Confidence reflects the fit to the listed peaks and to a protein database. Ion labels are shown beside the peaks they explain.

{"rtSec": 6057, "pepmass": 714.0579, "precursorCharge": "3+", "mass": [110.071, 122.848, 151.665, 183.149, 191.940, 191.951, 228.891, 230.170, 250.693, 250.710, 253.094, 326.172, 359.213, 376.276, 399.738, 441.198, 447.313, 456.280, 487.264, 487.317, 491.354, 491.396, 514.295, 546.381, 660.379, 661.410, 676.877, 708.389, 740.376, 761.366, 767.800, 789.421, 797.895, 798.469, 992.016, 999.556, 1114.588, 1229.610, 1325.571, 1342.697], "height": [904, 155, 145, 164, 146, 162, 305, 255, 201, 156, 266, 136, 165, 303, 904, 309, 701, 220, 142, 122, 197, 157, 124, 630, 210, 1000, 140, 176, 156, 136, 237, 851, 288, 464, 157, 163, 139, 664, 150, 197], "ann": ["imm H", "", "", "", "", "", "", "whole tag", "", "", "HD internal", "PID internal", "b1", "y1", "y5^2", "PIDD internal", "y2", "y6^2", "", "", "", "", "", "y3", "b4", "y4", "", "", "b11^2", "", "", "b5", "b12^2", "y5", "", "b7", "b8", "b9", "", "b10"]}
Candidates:
* (+229.16)-ELSTQ(+0.98)PIDDIHDVAK(+229.16) | 98%
Mods: a TMT 6/10/11-plex tag on the N-terminus, deamidation on Q5 and a TMT 6/10/11-plex tag on K15; Molecular formula: C88[13C]8H156N20[15N]2O32; Monoisotopic mass: 2139.1465 Da; Precursor error: +2.5 ppm; Share of listed intensity explained: 74%; Bond coverage: 11 of 14; Measured neutral mass: 2139.152 Da

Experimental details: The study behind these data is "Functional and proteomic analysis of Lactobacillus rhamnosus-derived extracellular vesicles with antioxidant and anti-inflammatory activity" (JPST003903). Taxon: Lacticaseibacillus rhamnosus. Conditions of this sample: strain: BS-Pro-8 (KCTC 15876BP); material: bacterial vesicles (extracellular vesicles and cell-derived vesicles, pooled); method: TMT 6-plex, nano-LC C18, Orbitrap Exploris 480; tmt channels: extracellular vesicles and cell-derived vesicles. Proteins were digested with trypsin. Acquired with HCD fragmentation.